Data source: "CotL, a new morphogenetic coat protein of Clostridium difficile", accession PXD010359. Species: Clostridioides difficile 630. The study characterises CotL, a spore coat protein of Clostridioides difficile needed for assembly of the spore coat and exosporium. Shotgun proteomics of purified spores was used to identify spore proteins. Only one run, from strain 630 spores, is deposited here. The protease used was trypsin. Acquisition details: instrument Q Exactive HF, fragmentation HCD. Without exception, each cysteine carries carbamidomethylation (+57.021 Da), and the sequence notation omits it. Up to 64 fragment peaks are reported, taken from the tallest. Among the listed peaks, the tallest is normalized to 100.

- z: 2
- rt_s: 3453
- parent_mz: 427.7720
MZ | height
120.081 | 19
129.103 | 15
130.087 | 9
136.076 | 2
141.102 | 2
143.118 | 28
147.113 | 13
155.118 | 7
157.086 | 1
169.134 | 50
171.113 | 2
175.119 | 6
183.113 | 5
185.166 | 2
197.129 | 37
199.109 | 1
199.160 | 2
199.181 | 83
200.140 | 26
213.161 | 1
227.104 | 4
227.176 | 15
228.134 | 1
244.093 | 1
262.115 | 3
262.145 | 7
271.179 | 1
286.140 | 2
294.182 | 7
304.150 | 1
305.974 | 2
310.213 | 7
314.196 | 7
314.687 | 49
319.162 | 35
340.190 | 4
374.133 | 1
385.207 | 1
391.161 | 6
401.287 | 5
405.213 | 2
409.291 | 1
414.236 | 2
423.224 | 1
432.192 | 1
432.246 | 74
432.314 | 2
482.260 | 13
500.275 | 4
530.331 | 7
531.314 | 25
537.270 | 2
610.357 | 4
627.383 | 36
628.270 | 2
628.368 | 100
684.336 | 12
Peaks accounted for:
y1 +K	147.113
y3 +GD	319.162
y4 +I	432.246
y5 +V	531.314
y6 +P	628.368
y6^2	314.687
b2 +LL	227.176
y1-H2O	129.103
y1-NH3	130.087
y4-H2O	414.236
y6-H2O	610.357
a2	199.181
internal IG-CO	143.118
internal PV-CO	169.134
internal IG	171.113
internal VI-CO	185.166
internal PV	197.129
internal VI	213.161
internal IGD	286.140
internal LPV	310.213
internal VIGD	385.207
internal PVIGD	482.260
Plausible peptides:
1. LLPVIGDK - 99%
PTMs: none
Monoisotopic mass: 853.5273 Da
Mass error: +2.5 ppm
Backbone bonds with an ion: 5 of 7
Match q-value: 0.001
Measured neutral mass: 853.529 Da
Stretches of unproven order: G6-D7